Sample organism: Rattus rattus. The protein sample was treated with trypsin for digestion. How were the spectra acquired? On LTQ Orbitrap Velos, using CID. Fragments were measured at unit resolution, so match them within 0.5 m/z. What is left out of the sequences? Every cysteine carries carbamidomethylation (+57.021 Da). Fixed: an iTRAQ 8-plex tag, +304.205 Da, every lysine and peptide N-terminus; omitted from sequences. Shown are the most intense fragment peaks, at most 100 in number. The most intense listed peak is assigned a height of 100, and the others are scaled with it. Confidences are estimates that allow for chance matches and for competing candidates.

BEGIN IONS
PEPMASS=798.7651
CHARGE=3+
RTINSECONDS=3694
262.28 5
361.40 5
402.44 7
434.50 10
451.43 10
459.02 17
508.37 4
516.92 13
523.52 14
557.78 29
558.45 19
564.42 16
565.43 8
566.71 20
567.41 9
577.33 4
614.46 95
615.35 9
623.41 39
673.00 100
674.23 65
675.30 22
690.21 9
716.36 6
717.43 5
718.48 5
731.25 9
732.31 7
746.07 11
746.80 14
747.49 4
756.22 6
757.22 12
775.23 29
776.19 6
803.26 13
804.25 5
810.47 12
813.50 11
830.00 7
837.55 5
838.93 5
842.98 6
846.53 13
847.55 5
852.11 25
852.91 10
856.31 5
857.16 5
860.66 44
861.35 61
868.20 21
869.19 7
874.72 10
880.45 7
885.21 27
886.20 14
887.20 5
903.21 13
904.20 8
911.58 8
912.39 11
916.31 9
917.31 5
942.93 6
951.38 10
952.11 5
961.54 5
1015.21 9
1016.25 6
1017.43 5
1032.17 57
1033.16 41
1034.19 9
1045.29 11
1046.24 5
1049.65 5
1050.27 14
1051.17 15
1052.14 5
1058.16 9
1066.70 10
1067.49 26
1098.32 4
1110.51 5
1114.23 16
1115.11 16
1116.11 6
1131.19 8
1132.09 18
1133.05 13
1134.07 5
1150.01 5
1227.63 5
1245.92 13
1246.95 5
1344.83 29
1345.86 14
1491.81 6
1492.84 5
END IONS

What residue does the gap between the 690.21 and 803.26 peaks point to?
The gap is 113.05, which matches leucine or isoleucine (L/I), residue mass 113.08.

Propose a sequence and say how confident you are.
{"EQQLLESLVFQTPTDVSR": 0.99}

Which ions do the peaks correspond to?
m/z 577.33: y_5
m/z 775.23: y_7
m/z 903.21: y_8
m/z 1050.27: y_9
m/z 690.21: b_3
m/z 803.26: b_4
m/z 916.31: b_5
m/z 1045.29: b_6
m/z 1344.83: b_9
m/z 673.00: b_9^2+
m/z 1491.81: b_10
m/z 746.80: b_10^2+
m/z 810.47: b_11^2+
m/z 861.35: b_12^2+
m/z 1067.49: b_16^2+
m/z 1110.51: b_17^2+
m/z 757.22: y_7-H2O
m/z 1227.63: b_8-H2O
m/z 852.11: b_12-H2O^2+
m/z 1058.16: b_16-H2O^2+
m/z 459.02: y_4-NH3 or b_5^2+
m/z 623.41: b_8^2+ or y_11-NH3^2+
m/z 776.19: y_7 13C
m/z 804.25: b_4 13C
m/z 904.20: y_8 13C
m/z 917.31: b_5 13C
m/z 1046.24: b_6 13C
m/z 1345.86: b_9 13C
m/z 1492.84: b_10 13C

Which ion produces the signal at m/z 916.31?
m/z 916.31 = b_5; the first 5 residues (EQQLL), charge 1+.